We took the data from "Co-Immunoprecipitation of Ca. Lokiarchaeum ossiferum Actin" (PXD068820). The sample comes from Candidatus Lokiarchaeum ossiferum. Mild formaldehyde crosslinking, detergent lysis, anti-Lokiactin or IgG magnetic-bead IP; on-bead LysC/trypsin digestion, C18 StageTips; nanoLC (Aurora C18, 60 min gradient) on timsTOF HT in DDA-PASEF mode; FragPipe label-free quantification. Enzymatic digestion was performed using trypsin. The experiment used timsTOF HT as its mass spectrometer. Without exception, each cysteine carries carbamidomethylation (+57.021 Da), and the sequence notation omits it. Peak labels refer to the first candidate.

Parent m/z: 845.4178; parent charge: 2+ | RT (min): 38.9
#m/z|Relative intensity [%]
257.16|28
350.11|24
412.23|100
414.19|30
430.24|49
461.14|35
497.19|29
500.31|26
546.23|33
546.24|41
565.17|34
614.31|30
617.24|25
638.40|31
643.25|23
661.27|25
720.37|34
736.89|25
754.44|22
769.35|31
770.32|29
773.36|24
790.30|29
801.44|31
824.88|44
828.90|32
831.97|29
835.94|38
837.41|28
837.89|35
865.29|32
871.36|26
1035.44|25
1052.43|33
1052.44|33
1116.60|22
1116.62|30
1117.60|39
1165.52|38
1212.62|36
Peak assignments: y3 = 412.23 | y5 = 638.40 | y9 = 1116.60 | y12++ = 736.89 | b4 = 461.14 | b6 = 661.27 | b7 = 790.30 | b9 = 1052.43 | b10 = 1165.52 | b6-H2O = 643.25 | b8-H2O = 871.36
Top hit: CGDQLSEVYLIHQK
Est. probability: 0.99
Modifications: only the fixed ones
Elemental formula: C73H116N20O24S
Calculated mass: 1688.8192 Da
Error: +1.1 ppm
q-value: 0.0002
Source protein: Vitamin B12 import ATP-binding protein BtuD (NEF87_000726, A0ABY6HLQ3)
Residues: 115-128